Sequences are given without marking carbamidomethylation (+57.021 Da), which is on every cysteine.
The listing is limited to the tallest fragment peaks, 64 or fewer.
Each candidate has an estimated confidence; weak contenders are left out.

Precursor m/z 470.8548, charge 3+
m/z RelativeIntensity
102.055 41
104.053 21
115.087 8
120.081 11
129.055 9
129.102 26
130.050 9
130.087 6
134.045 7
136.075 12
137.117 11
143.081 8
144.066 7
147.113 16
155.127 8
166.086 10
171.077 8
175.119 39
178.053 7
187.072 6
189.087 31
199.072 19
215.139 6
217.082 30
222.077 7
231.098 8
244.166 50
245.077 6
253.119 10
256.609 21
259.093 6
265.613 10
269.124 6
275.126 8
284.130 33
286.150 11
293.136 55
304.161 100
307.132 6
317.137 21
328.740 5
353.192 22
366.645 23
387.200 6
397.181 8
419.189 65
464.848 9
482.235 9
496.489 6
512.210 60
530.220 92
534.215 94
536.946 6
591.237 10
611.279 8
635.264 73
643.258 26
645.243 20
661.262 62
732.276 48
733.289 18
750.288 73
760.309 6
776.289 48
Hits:
- EREN[+0.9840]MDTDDER | 0.99
Elemental formula: C52H83N17O27S
Intensity explained: 68%
Organism: Homo sapiens
Precursor neutral mass: 1409.543 Da
Order taken from the database: E1-R2, E3-N4
Ions assigned: a1 (102.055) | M immonium (104.053) | y1 (175.119) | int DT-CO (189.087) | int DT-H2O (199.072) | int DT (217.082) | int EN[+0.9840] (245.077) | b4-H2O^2+ (256.609) | b4^2+ (265.613) | b2-NH3 (269.124) | b2 (286.150) | y2 (304.161) | y6-H2O^2+ (366.645) | a3 (387.200) | b3-H2O (397.181) | y3 (419.189) | prec-H2O^3+ (464.848) | b4-H2O (512.210) | b4 (530.220) | y4 (534.215) | y5 (635.264) | b5-H2O (643.258) | b5 (661.262) | y6-H2O (732.276) | y6 (750.288) | b6 (776.289)

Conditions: The sample under study is from Homo sapiens. Sample conditions: material: FFPE prostate tissue; extract: whole cell protein extract; method: super-SILAC spike-in, SAX fractionation, Q Exactive. The digesting enzyme was trypsin. The technique used to fragment the peptides was HCD.